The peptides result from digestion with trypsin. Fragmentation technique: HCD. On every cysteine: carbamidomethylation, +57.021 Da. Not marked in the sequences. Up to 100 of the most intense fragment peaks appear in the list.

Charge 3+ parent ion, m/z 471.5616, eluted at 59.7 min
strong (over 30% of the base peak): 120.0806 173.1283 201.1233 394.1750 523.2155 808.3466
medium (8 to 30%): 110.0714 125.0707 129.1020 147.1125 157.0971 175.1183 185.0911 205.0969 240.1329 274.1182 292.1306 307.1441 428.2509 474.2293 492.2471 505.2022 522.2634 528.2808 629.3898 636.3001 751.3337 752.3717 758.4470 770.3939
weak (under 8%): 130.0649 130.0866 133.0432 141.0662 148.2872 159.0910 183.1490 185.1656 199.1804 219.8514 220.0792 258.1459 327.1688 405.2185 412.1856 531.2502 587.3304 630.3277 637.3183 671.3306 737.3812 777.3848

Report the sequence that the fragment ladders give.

For precursor m/z 471.5616 and charge 3+: neutral mass 1411.663 Da.

With water plus a proton (19.018) as the starting point, the y ladder from the C-terminus reads:
y1 147.1125: +128.0947 = K
y2 307.1441: +160.0316 = C(+57.02)
y3 394.1750: +87.0309 = S
y4 523.2155: +129.0405 = E
y5 636.3001: +113.0846 = L/I
y6 751.3337: +115.0336 = D
y7 808.3466: +57.0129 = G
From the end of the y ladder to the whole peptide (MH+): 604.32 = a gap that this step does not resolve

From the N-terminus, the b series, with one proton (1.007) as its origin:
b2 201.1233: +200.1160 = possibly L/I + S, or T + V (order not shown)
b4 405.2185: +204.0952 = possibly F + G (order not shown)
b5 492.2471: +87.0286 = S
b 777.3848: +285.1377 = possibly E + R, or V + W (order not shown)

The complement of y 808.3466 lies 113.08 from b 492.2471: L/I

Combined: (200.1160 Da)(204.0952 Da)SLGDLESCK. These steps give only the mass of each gap. L stands for leucine or isoleucine, which have the same mass.

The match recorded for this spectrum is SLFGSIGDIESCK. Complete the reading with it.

The gap of 200.1160 is SL, calculated 200.116.
The gap of 204.0952 is FG, calculated 204.090.
The whole peptide comes to 1411.665 Da, against 1411.663 measured.

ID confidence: 99%
Fragment matches:
  120.0806 imm. F
  129.1020 y_1-H2O+
  130.0866 y_1-NH3+
  133.0432 imm. C(cam)
  147.1125 y_1+
  173.1283 a_2+
  201.1233 b_2+
  205.0969 FG internal
  240.1329 GSI-H2O internal
  258.1459 GSI internal
  274.1182 FGS-H2O internal
  292.1306 FGS internal
  307.1441 y_2+
  394.1750 y_3+
  405.2185 b_4+
  474.2293 b_5-H2O+
  492.2471 b_5+
  505.2022 y_4-H2O+
  523.2155 y_4+
  587.3304 b_6-H2O+
  636.3001 y_5+
  751.3337 y_6+
  777.3848 b_8+
  808.3466 y_7+